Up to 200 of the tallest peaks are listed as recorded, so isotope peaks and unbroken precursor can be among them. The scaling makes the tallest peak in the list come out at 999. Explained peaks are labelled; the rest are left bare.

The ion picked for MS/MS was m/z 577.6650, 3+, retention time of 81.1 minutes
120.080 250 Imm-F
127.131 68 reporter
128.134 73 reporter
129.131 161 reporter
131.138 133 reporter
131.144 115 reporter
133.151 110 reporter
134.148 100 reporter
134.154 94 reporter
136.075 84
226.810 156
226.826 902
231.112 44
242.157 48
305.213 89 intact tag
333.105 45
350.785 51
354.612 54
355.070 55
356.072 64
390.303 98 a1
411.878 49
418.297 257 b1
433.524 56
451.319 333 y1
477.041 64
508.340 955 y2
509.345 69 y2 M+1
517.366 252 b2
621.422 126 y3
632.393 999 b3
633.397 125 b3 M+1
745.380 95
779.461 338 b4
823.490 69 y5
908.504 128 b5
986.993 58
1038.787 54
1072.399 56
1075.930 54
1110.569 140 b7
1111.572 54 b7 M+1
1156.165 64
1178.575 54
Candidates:
- [+304.2071]-LVDFESDLGK[+304.2071]	0.99
Formula: C66[13C]14H129N13[15N]4O24
Monoisotopic mass: 1729.9747 Da
Mass error: -0.9 ppm
Matched intensity: 71%
Backbone bonds with an ion: 8 of 9
Protein: Phytase-like domain-containing protein (Bd3293, Q6MI76)
Protein positions: 308-317
Protein's organism: Bdellovibrio bacteriovorus

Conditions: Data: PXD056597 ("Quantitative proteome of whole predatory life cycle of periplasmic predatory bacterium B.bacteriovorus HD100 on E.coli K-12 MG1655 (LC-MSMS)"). Sample origin: Bdellovibrio bacteriovorus HD100. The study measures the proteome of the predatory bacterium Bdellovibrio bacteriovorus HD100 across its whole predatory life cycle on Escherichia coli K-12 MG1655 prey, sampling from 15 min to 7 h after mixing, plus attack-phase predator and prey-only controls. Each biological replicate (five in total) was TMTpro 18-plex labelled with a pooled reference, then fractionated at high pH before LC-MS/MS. The sample: strain: HD100 and K-12 MG1655; material: cell pellet; genotype: wild type; medium: Ca/HEPES buffer. Proteolytic enzyme: trypsin. Which instrument? Orbitrap Fusion Lumos.